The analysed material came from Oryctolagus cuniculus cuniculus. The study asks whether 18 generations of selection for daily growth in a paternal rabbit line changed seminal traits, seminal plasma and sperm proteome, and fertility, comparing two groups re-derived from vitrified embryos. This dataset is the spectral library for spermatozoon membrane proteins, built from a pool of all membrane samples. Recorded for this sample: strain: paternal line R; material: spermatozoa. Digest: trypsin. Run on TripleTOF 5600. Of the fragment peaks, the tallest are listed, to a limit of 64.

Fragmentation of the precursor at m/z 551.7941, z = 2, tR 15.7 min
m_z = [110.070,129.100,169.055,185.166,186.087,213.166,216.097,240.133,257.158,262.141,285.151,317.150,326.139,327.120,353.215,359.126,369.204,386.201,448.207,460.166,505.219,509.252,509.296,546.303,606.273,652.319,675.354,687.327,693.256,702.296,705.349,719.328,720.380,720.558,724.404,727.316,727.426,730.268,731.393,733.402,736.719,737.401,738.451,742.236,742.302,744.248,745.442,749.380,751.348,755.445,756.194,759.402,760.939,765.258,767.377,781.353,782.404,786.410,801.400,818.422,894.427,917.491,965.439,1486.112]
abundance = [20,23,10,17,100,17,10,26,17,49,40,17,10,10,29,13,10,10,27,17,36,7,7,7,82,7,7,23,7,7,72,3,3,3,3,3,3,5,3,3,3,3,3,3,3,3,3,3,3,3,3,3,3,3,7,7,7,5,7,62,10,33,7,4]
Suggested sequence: ANVIVTGGEDK
Confidence in the match: very likely, 90%
Also possible: n/a
Chemical formula: C46H79N13O18 | Calculated mass: 1101.5666 Da | Precursor mass error: +6.4 ppm | Bonds covered: 7 of 10
Fragment annotation:
b2 186.09
int(TGG) 216.10
a3 257.16
y2 262.14
b3 285.15
y4 448.21
y5 505.22
y6 606.27
y7-H2O 687.33
y7 705.35
y8-NH3 801.40
y8 818.42
y9 917.49